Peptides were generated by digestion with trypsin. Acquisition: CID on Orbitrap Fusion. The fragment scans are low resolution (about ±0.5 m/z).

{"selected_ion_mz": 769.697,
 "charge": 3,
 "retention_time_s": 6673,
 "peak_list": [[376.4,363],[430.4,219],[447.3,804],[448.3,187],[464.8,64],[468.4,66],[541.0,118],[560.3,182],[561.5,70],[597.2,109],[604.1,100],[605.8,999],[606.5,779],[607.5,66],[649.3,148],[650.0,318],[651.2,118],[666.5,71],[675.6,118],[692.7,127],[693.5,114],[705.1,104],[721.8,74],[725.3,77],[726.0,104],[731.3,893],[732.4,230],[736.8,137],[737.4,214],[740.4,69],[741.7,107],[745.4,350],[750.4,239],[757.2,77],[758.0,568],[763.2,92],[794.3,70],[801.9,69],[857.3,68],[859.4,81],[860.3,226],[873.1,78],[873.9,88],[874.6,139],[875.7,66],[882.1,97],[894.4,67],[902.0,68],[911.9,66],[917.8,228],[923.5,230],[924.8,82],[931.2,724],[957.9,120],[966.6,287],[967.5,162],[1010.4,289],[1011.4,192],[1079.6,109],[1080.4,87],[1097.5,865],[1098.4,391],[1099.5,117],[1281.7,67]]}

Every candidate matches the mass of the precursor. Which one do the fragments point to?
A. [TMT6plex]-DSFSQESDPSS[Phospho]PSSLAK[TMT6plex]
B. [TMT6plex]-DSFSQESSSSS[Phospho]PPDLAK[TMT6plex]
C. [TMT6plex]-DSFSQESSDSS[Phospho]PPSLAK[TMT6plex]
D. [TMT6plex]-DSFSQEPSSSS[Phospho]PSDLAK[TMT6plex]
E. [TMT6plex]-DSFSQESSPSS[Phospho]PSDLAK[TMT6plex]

Result: E, [TMT6plex]-DSFSQESSPSS[Phospho]PSDLAK[TMT6plex].

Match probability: 0.90
Interpreted peaks: y1 (376.4) | y2 (447.3) | y3 (560.3) | y6 (859.4) | y9^2+ (605.8) | y10^2+ (649.3) | y11^2+ (692.7) | y12^2+ (757.2) | b4 (666.5) | b5 (794.3) | b6 (923.5) | b7 (1010.4) | b8 (1097.5) | b10 (1281.7) | b14^2+ (874.6) | b15^2+ (931.2) | b16^2+ (966.6) | y5-NH3 (745.4) | y7-H3PO4^2+ (464.8) | b15-H3PO4^2+ (882.1) | prec-H3PO4^3+ (737.4) | y2 isotope (448.3) | y3 isotope (561.5) | b7 isotope (1011.4) | b8 isotope (1098.4)